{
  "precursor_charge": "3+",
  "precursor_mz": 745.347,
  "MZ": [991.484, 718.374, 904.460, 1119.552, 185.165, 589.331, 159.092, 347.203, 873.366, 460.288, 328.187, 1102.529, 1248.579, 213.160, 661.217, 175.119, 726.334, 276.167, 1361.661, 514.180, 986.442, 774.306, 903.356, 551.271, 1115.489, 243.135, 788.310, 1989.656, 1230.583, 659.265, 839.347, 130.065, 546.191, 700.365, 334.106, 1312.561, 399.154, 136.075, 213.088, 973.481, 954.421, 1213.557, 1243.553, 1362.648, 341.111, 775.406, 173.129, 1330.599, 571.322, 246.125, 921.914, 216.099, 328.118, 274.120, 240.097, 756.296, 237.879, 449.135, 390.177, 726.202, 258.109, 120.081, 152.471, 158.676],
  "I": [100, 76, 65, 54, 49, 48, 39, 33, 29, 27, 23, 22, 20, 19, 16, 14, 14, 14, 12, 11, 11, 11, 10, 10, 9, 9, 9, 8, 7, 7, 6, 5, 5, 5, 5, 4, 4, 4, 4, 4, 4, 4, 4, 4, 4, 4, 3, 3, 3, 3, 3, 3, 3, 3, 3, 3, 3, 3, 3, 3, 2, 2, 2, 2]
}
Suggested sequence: LVDPDGEM[+15.9949]LEQSWEEIATR (99%)
Mods: oxidation on M8
Calculated monoisotopic mass: 2233.0209 Da
Bonds covered: 14 of 18
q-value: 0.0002
Protein match: Phosphoacetylglucosamine mutase (LOC113495499, A0A7E5VP73)
Fragment annotation: 991.48 -> y8, 718.37 -> y6, 904.46 -> y7, 1119.55 -> y9, 185.17 -> a2, 589.33 -> y5, 159.09 -> imm(W), 347.20 -> y3, 873.37 -> b8, 460.29 -> y4, 328.19 -> b3, 1248.58 -> y10, 213.16 -> b2, 175.12 -> y1, 726.33 -> b7, 276.17 -> y2, 1361.66 -> y11, 986.44 -> b9, 551.27 -> y9-H2O++, 1115.49 -> b10, 243.14 -> internal-LE, 1230.58 -> y10-H2O, 546.19 -> internal-PDGEM[+15.9949], 700.37 -> y6-H2O, 334.11 -> internal-GEM[+15.9949], 1312.56 -> b12-H2O, 399.15 -> internal-PDGE, 213.09 -> internal-DP, 973.48 -> y8-H2O, 1243.55 -> b11, 571.32 -> y5-H2O, 246.13 -> internal-SW-CO, 216.10 -> internal-QS, 274.12 -> internal-SW, 240.10 -> internal-EQ-H2O, 449.14 -> internal-DGEM[+15.9949], 258.11 -> internal-EQ

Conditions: Species in the dataset: Spodoptera frugiperda and Trichoplusia ni. Recorded for this sample: strain: High Five; material: cells; extract: tryptic peptides, high pH reversed-phase prefractionated; method: MaxQuant Andromeda peak list, HCD FTMS. Protease for the digest: trypsin. Fragment peaks have been charge-reduced to 1+ wherever their charge could be determined.